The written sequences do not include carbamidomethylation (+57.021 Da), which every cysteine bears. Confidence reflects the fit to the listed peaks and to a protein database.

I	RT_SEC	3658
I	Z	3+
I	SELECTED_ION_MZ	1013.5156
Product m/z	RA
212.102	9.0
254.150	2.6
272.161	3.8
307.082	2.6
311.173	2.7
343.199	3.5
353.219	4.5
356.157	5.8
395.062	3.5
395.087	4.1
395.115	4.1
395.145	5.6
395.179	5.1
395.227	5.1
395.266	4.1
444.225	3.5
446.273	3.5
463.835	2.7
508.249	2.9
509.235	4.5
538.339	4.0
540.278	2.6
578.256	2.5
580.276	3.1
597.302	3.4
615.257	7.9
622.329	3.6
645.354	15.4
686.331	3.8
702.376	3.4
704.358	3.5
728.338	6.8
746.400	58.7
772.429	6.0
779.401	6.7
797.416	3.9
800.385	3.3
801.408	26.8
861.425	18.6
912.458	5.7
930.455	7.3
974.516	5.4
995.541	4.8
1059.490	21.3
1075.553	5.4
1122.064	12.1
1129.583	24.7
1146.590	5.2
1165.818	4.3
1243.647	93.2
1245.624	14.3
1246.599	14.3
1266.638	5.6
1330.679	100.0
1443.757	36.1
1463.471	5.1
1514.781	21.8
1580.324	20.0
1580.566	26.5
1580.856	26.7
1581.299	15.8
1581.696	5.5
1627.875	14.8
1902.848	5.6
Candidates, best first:
1. SLAGPNSGLPNGSCVLAISPATLDTPMNRK (fairly confident)
Modified residues: only the fixed ones | Precursor error: -2.5 ppm | Explained intensity: 59% | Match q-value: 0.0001
Interpreted peaks:
645.354,y5
746.400,y6
861.425,y7
974.516,y8
1075.553,y9
1146.590,y10
1243.647,y11
622.329,y11^2+
1330.679,y12
1443.757,y13
1514.781,y14
1627.875,y15
272.161,b3
540.278,b6
797.416,b9
1129.583,y10-NH3
254.150,b3-H2O
311.173,b4-H2O
779.401,b9-H2O
212.102,PN internal
356.157,GPNS internal
444.225,CVLA internal
615.257,PNGSCV internal

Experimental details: The sample under study is from Schistosoma mansoni. Adult worms perfused from mice at 45 days, fixed in RNAlater, microdissected; sonicated, RapiGest denaturation, reduction/alkylation, trypsin digestion; nano-LC-MS/MS DDA on Q Exactive HF, Orbitrap Fusion (CID/HCD) or Q Exactive (geLC). Recorded for this sample: material: esophageal fragment; time: adult, 45 days after mouse infection. Enzyme: trypsin.